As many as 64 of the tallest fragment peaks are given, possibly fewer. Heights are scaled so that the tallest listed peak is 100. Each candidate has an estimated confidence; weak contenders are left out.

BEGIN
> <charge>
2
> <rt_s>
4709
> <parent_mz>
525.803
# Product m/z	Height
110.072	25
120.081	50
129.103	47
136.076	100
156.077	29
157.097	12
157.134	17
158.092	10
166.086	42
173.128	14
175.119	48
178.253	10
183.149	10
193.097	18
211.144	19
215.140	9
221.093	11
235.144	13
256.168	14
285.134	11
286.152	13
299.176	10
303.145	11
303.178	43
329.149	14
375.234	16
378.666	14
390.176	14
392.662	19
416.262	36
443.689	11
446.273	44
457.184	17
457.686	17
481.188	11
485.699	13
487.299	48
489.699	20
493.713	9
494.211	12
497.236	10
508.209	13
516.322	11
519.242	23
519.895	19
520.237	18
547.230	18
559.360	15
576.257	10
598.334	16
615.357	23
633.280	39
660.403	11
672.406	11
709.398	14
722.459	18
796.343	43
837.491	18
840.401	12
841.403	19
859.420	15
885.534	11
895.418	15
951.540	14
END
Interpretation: VNKPLLGYF (70%)
Observed mass: 1049.591 Da
Interpreted peaks: 120.081: imm(F); 136.076: imm(Y); 166.086: y1+; 329.149: y2+; 709.398: y6+; 722.459: b7+; 837.491: y7+; 885.534: b8+; 951.540: y8+

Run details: Taxon: Moorella thermoacetica ATCC 39073. Experimental condition: strain: ATCC 39073. The digest was prepared with trypsin. Fragmentation by HCD; spectra measured on Orbitrap Fusion Lumos.